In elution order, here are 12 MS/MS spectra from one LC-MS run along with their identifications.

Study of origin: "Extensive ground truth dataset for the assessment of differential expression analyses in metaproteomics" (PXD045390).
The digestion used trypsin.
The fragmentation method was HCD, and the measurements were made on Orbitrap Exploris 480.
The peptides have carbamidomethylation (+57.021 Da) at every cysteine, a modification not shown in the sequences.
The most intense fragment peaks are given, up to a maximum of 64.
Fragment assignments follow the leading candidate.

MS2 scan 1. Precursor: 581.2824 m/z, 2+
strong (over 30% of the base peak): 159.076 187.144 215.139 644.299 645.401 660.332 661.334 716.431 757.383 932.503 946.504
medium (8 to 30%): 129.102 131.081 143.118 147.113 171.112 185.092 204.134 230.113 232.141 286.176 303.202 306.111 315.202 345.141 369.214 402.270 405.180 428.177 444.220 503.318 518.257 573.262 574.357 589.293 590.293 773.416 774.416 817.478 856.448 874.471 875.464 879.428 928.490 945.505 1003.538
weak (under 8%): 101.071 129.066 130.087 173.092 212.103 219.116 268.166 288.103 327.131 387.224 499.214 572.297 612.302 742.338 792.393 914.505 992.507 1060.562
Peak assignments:
131.08: a2
159.08: b2
232.14: y2
288.10: b3-H2O
306.11: b3
405.18: b4
444.22: y4
573.26: y5
644.30: y6
757.38: y7
856.45: y8
Proposed peptide: GTM(ox)VLAEPDGR
Assignment confidence: 99%
Cleavages seen: 7 of 10 | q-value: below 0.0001 | Order not fixed by the main ion series: G1-T2, P8-D9, G10-R11
Apparently also in the isolation window: TGADTAAATVVGK (2+), giving y1 147.11, y2 204.13, b3 230.11, y3 303.20, b4 345.14, y4 402.27, y5 503.32, y6 574.36, y8 716.43, y9 817.48, y10 932.50, y11 1003.54, y12 1060.56

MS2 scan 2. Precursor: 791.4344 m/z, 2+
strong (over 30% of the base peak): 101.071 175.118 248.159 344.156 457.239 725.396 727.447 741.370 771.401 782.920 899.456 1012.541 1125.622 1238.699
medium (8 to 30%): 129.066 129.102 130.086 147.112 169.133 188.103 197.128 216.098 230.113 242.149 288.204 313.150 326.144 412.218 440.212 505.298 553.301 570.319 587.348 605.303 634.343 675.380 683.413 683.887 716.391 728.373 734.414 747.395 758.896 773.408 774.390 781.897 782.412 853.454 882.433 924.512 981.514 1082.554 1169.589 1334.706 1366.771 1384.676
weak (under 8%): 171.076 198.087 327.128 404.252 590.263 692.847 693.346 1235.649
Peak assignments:
101.07: imm(Q)
129.10: y1-H2O
130.09: y1-NH3
147.11: y1
188.10: a2
198.09: b2-H2O
216.10: b2
230.11: internal-TQ
242.15: internal-QL
248.16: y2
326.14: b3-H2O
327.13: b3-NH3
344.16: b3
404.25: y4
440.21: b4-NH3
457.24: b4
505.30: y5
553.30: b5-NH3
570.32: b5
634.34: y6
675.38: y12-NH3++
683.41: b6
683.89: y12++
725.40: y13-H2O++
734.41: y13++
771.40: y7
782.92: precursor-NH3++
882.43: y8-NH3
899.46: y8
1012.54: y9
1125.62: y10
1235.65: b11
1238.70: y11
1334.71: b12
1366.77: y12
Proposed peptide: NTQLILQHETGVTK
Assignment confidence: 99%
Cleavages seen: 13 of 13 | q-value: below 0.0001 | Order not fixed by the main ion series: none

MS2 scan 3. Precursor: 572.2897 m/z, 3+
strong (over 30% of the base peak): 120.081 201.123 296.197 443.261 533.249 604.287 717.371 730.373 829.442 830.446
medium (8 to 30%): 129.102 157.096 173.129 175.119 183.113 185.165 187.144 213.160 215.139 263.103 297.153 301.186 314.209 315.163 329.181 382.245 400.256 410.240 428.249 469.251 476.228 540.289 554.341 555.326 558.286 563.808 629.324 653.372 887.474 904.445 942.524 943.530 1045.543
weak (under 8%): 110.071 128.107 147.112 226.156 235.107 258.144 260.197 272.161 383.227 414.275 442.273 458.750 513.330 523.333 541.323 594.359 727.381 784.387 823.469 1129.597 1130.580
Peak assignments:
110.07: imm(H)
120.08: imm(F)
129.10: y1-H2O
147.11: y1
235.11: a2
260.20: y2
263.10: b2
784.39: y14++
904.45: y8
1129.60: y10
Proposed peptide: FDVSHPKPMSAEELK
Assignment confidence: 90%
Cleavages seen: 6 of 14 | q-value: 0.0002 | Order not fixed by the main ion series: V3-H5, P6-K7, P8-E13
Apparently also in the isolation window: VGTGIIAGGPM(ox)R (2+), giving b2 157.10, y1 175.12, b3 258.14, b5 428.25, y4 476.23, y5 533.25, y6 604.29, y7 717.37, b10 823.47, y9 887.47, y11 1045.54

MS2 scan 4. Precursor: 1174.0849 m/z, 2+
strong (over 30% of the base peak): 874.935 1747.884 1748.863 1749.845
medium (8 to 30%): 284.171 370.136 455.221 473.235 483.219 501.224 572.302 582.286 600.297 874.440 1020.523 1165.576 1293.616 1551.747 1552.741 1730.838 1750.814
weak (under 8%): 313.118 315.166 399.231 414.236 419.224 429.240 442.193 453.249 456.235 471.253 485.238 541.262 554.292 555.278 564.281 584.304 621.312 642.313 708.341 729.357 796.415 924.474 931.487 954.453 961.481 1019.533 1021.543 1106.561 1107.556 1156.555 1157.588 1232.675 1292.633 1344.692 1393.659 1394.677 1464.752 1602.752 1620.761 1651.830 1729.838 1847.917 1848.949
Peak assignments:
284.17: y2
313.12: b4-H2O
315.17: internal-SGGL
370.14: b5-H2O
473.24: a6
483.22: b6-H2O
501.22: b6
572.30: a7
582.29: b7-H2O
600.30: b7
621.31: y5
708.34: y6
796.42: b9
874.44: y17++
1019.53: y9
1106.56: y10
1107.56: y10 13C
1165.58: precursor-NH3++
1292.63: y12
1393.66: y13
1551.75: y15
1552.74: y15 13C
1729.84: y17-H2O
1730.84: y17-NH3
1747.88: y17
Proposed peptide: EGSGGLVPVGTTGESPTLSHAEHK
Assignment confidence: 90%
Cleavages seen: 10 of 23 | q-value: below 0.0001 | Order not fixed by the main ion series: E1-L6, P8-V9, G10-T11, G13-E14, P16-L18, H20-E22, H23-K24

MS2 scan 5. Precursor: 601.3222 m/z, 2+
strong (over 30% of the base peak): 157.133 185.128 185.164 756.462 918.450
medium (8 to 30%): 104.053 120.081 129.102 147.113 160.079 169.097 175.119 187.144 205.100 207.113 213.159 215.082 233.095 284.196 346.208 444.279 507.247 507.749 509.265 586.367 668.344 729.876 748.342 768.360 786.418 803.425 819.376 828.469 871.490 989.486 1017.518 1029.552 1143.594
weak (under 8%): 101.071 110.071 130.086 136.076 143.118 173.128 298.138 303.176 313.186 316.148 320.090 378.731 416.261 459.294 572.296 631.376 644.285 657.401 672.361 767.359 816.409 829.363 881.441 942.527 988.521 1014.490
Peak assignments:
101.07: imm(Q)
104.05: imm(M)
175.12: y1
185.16: a2
213.16: b2
284.20: b3
748.34: y6
819.38: y7
918.45: y8
989.49: y9
Proposed peptide: VLAVAQQMADR
Assignment confidence: 99%
Cleavages seen: 5 of 10 | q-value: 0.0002 | Order not fixed by the main ion series: V1-L2, Q6-D10
Apparently also in the isolation window: KDPGNETSFGNAGLIQR (3+), giving y2 303.18, y3 416.26, y5 586.37, y6 657.40, y8 828.47, b8 829.36

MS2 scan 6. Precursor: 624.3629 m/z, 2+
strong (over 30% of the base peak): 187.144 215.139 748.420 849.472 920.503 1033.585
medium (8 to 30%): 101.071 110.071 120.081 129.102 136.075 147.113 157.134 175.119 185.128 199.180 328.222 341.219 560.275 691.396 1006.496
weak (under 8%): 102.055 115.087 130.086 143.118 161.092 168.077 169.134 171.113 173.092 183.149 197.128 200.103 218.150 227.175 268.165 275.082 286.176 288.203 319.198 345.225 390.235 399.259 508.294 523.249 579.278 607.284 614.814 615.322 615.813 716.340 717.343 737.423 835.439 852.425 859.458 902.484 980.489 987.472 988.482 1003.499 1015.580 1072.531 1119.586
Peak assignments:
129.10: y1-H2O
130.09: y1-NH3
147.11: y1
157.13: internal-LA-CO
173.09: internal-AT
185.13: internal-LA
187.14: a2
197.13: b2-H2O
199.18: internal-LL-CO
215.14: b2
218.15: y2
227.18: internal-LL
268.17: internal-LAT-H2O
286.18: internal-LAT
319.20: y3
328.22: b3
390.24: y4
399.26: b4
508.29: y11-H2O++
691.40: y7
748.42: y8
849.47: y9
920.50: y10
1015.58: y11-H2O
1033.59: y11
Proposed peptide: TLLATGSTIATAK
Assignment confidence: 99%
Cleavages seen: 9 of 12 | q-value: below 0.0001 | Order not fixed by the main ion series: T1-L2, S7-I9

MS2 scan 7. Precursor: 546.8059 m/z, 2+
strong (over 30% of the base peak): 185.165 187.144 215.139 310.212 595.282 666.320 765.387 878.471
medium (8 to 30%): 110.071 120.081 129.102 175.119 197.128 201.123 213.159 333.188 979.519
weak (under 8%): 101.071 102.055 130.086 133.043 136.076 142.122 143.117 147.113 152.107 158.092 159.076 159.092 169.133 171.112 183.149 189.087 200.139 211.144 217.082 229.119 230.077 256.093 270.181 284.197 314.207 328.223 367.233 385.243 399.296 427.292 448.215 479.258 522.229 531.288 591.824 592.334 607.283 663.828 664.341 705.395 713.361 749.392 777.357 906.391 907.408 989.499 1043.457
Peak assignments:
120.08: imm(F)
143.12: internal-VA-CO
158.09: y1-NH3
159.08: internal-GT
171.11: internal-VA
175.12: y1
187.14: a2
197.13: b2-H2O
215.14: b2
284.20: internal-IVA
310.21: b3-H2O
314.21: internal-TIV
328.22: b3
333.19: y3
385.24: internal-TIVA
399.30: a4
427.29: b4
448.22: y4
595.28: y5
666.32: y6
765.39: y7
878.47: y8
979.52: y9
Proposed peptide: LTIVAFDGTR
Assignment confidence: 99%
Cleavages seen: 8 of 9 | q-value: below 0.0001 | Order not fixed by the main ion series: G8-T9
Apparently also in the isolation window: LVVIGLHEMDEGAVR (3+), giving b2 213.16, y5 531.29, y7 777.36, y8 906.39, y9 1043.46

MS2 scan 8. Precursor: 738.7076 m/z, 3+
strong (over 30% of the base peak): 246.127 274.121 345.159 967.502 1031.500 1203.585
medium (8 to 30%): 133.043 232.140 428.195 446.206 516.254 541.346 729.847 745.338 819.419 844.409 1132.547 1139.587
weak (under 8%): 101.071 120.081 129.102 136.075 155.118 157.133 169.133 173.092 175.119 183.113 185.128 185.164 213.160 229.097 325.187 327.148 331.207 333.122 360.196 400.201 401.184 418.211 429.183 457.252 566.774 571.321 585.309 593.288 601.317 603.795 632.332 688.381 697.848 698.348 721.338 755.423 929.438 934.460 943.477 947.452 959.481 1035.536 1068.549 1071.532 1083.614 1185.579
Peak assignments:
101.07: imm(Q)
133.04: imm(C(cam))
175.12: y1
185.16: a2
213.16: b2
360.20: b3
457.25: y4
585.31: y6
745.34: y7
844.41: y8
929.44: b10-H2O
943.48: y9
947.45: b10
1071.53: y10
Proposed peptide: VLM(ox)VDTGSGAPVQVVCGAPNAR
Assignment confidence: 90%
Cleavages seen: 10 of 21 | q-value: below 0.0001 | Order not fixed by the main ion series: V1-L2, V4-A10, P11-V12, G17-A18, P19-A21
Apparently also in the isolation window: CIATPDMM(ox)PLVGR (2+), giving y2 232.14, b2 274.12, y3 331.21, b3 345.16, b4 446.21, y5 541.35, y6 688.38, y7 819.42, y9 1031.50, y10 1132.55, y11 1203.59

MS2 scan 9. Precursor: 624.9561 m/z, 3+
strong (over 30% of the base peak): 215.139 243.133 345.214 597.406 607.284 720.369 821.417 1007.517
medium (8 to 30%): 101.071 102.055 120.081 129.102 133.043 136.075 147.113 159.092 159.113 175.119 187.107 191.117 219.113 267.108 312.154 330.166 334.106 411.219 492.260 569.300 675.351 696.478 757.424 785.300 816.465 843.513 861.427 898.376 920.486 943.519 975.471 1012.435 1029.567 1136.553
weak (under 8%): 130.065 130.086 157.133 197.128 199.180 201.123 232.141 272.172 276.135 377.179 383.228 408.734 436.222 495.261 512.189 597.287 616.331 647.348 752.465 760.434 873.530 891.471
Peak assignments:
102.06: a1
129.10: y1-H2O
130.09: y1-NH3
133.04: imm(C(cam))
147.11: y1
159.09: imm(W)
267.11: b2
345.21: y3
512.19: b5
675.35: y6
785.30: b7
861.43: y7
898.38: b8
975.47: y8
1012.44: b9
Proposed peptide: EHMGGICLNWGCIPTK
Assignment confidence: 99%
Cleavages seen: 8 of 15 | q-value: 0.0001 | Order not fixed by the main ion series: E1-H2, M3-G5, I6-C7, G11-I13, P14-T15
Apparently also in the isolation window: LESVTLDM(ox)LGR (2+), giving y1 175.12, y2 232.14, b2 243.13, b3 330.17, y4 492.26, y5 607.28, y6 720.37, y7 821.42, y8 920.49, y9 1007.52, y10 1136.55

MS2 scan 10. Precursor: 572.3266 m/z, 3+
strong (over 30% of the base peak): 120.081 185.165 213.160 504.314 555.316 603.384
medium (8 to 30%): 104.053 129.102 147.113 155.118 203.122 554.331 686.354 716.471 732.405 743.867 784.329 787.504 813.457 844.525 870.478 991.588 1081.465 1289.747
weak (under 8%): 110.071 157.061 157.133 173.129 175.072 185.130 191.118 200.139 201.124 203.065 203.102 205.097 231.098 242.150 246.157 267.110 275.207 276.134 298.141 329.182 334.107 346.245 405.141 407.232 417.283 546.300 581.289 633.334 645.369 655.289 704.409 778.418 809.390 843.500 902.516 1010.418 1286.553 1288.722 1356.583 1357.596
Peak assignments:
120.08: imm(F)
407.23: y8++
546.30: y5
633.33: b5
645.37: y6
704.41: a6
732.41: b6
813.46: y8
870.48: y9
902.52: b8
Proposed peptide: RLDFTVIGPAVNVASR
Assignment confidence: 90%
Cleavages seen: 6 of 15 | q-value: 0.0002 | Order not fixed by the main ion series: R1-T5, P9-A10, N12-R16
Apparently also in the isolation window: VLSDMAIHEPEAFGALVSAAKK (4+), giving y1 147.11, b2 213.16, y2 275.21, y3 346.25, y4 417.28, y5 504.31, y6 603.38, y7 716.47, y8 787.50, y9 844.53, y10 991.59, y13 1288.72

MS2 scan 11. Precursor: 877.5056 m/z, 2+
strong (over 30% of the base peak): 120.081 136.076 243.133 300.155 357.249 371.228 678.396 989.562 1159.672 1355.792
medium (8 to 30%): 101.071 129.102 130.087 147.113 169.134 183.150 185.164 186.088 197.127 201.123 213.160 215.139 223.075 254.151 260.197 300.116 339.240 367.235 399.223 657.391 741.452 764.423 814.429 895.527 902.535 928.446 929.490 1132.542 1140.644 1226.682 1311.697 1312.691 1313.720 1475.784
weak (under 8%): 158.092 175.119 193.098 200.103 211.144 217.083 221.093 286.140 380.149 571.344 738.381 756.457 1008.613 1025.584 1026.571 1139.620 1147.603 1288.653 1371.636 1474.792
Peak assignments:
129.10: y1-H2O
130.09: y1-NH3
147.11: y1
200.10: internal-GAA
215.14: a2
243.13: b2
254.15: internal-GVP
260.20: y2
286.14: internal-EGV
300.16: b3
367.24: internal-PVGI
371.23: a4
399.22: b4
678.40: y15++
741.45: y8-NH3
902.54: y10
989.56: y11
1159.67: y13
1355.79: y15
Proposed peptide: LEGVPVGISSGAALTAAIK
Assignment confidence: 90%
Cleavages seen: 8 of 18 | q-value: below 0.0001 | Order not fixed by the main ion series: L1-E2, P5-V6, G7-I8, S10-A17

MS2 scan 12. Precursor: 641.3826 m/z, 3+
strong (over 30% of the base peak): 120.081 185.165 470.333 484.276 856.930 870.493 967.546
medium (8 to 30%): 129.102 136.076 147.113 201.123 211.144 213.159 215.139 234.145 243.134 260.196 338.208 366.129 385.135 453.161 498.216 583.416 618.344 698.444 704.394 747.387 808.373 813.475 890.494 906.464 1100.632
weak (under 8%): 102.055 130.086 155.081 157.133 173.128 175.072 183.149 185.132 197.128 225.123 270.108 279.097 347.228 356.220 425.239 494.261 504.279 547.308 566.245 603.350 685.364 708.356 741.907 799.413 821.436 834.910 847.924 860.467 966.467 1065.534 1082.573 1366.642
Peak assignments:
102.06: imm(E)
157.13: a2
504.28: y4
603.35: y5
704.39: y6
890.49: y8
1100.63: y10
Proposed peptide: ALATALAPLPLSVTVVETR
Assignment confidence: 90%
Cleavages seen: 5 of 18 | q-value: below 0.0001 | Order not fixed by the main ion series: A1-L9, P10-L11, S12-V13, V16-R19
Apparently also in the isolation window: ELLSSYDFPGDDIPIIK (3+), giving y1 147.11, b2 243.13, y2 260.20, b3 356.22, y4 470.33, y5 583.42, y6 698.44, b7 808.37, y7 813.48, y8 870.49, y9 967.55